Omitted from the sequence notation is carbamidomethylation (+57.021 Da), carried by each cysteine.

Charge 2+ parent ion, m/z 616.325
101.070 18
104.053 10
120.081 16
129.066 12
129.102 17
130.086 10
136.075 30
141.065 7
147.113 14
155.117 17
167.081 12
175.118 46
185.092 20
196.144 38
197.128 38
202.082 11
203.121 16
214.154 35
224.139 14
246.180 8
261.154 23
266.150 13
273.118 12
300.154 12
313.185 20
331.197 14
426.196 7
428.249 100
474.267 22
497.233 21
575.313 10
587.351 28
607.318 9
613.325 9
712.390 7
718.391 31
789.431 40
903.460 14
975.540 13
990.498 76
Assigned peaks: 101.070 (a1), 104.053 (imm(M)), 175.118 (y1), 202.082 (internal-SN), 214.154 (a2), 224.139 (b2-H2O), 273.118 (y2-NH3), 300.154 (internal-ALD), 426.196 (b4-NH3), 474.267 (y4), 497.233 (b5-NH3), 587.351 (y5), 607.318 (precursor-H2O^2), 718.391 (y6), 789.431 (y7), 903.460 (y8), 990.498 (y9)
Best hit: QLSNAMLALDR
Confidence: near certain, 99%
PTMs: none; Elemental formula: C51H90N16O17S; Calculated mass: 1230.6391 Da; Source protein: Uncharacterized protein (HMPREF9195_01049, A0AA87TF90); Position in protein: 56-66; Neutral mass: 1230.635 Da

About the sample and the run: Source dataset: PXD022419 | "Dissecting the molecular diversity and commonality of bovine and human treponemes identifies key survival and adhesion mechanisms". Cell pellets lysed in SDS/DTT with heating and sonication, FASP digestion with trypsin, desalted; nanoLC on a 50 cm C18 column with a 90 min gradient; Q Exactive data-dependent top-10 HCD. Experimental condition: material: cell pellet. enzyme=trypsin. The instrument used was Q Exactive.